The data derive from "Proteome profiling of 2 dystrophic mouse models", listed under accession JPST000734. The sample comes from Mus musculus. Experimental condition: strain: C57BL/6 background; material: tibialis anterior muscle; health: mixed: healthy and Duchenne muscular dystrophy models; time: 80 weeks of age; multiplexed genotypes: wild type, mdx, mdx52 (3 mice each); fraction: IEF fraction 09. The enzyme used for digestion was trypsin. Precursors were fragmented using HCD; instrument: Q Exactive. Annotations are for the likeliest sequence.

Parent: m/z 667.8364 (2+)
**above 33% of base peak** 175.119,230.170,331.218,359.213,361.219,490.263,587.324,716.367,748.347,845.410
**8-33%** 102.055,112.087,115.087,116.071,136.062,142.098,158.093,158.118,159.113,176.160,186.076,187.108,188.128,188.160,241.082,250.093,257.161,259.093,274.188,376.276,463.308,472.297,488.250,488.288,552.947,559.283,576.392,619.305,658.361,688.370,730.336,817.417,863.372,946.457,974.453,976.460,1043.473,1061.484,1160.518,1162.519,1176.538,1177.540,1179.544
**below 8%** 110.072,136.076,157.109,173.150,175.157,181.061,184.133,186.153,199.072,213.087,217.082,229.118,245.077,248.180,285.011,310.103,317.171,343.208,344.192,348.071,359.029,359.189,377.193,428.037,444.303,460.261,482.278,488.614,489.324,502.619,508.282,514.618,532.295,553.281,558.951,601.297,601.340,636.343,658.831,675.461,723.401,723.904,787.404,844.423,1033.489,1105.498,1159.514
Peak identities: y1+ at 175.119, y2+ at 274.188, y3+ at 361.219, y4+ at 490.263, y5+ at 619.305, y6+ at 748.347, y7+ at 863.372, y8+ at 976.460, b1+ at 359.213, b2+ at 472.297, b3+ at 587.324, b4+ at 716.367, b5+ at 845.410, b6+ at 974.453, b7+ at 1061.484, y1-H2O+ at 157.109, y1-NH3+ at 158.093, y2-NH3+ at 257.161, y3-H2O+ at 343.208, y3-NH3+ at 344.192, y5-H2O+ at 601.297, y6-H2O+ at 730.336, b7-H2O+ at 1043.473, a1+ at 331.218, a2+ at 444.303, a4+ at 688.370, a5+ at 817.417, a6+ at 946.457, a7+ at 1033.489, precursor-H2O++ at 658.831, internal-SV-CO at 159.113, internal-SV at 187.108, internal-ES-H2O at 199.072, internal-ES at 217.082, internal-LD at 229.118, internal-EE-H2O at 241.082, internal-DE at 245.077, internal-EE at 259.093, Imm-E at 102.055, Imm-R-NH3 at 112.087, whole tag at 230.170
Proposed peptides:
- (+229.16)-ELDEEESVR, probability 99%
Modifications: a TMT 6/10/11-plex tag on the N-terminus; Chemical formula: C52[13C]4H92N13[15N]O23; Error: +1.4 ppm; Matched intensity: 66%; Bonds covered: 8 of 8; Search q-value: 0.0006; Protein: KIF-binding protein (Kifbp, Q6ZPU9); Position in protein: 347-355; Protein's organism: Mus musculus; Observed mass: 1333.658 Da; Residues whose order the peaks leave open: none